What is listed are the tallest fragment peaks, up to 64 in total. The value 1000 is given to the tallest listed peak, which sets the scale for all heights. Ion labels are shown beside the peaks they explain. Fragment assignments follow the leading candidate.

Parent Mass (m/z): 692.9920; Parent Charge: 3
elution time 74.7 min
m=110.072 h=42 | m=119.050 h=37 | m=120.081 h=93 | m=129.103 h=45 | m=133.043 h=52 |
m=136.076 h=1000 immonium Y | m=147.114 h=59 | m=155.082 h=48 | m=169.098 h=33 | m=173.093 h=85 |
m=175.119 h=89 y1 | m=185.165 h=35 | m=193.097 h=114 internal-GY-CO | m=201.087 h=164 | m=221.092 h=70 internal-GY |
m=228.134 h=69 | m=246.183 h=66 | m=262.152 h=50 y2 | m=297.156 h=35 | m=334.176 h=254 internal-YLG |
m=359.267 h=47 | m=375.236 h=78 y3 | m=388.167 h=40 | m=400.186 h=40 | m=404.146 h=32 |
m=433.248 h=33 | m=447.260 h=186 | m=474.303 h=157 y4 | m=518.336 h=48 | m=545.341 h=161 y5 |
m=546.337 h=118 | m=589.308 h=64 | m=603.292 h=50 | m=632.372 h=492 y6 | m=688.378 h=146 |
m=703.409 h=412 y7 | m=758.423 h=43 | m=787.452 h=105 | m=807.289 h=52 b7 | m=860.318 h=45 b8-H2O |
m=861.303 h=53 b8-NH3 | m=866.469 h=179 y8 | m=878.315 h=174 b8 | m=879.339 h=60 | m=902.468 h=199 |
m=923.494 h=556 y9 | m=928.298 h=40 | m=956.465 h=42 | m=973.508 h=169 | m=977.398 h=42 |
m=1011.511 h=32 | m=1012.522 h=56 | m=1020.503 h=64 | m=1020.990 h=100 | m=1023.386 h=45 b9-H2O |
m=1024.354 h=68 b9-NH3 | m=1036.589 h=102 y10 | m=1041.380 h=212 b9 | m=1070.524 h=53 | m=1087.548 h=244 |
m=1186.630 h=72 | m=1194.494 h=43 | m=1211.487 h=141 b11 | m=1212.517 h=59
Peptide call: IDSDM[+15.9949]NDAYLGYASAVISR (very strong)
Modified residues: oxidation on M5
Monoisotopic mass: 2075.9470 Da
Intensity explained: 59%

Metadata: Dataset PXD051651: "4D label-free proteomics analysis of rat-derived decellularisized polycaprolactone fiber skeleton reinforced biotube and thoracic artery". Sample origin: Rattus norvegicus. Sample conditions: material: decellularized polycaprolactone fiber reinforced biotube. Digestion of the proteins employed trypsin. The measurements used Orbitrap Fusion as the mass spectrometer and HCD for fragmentation.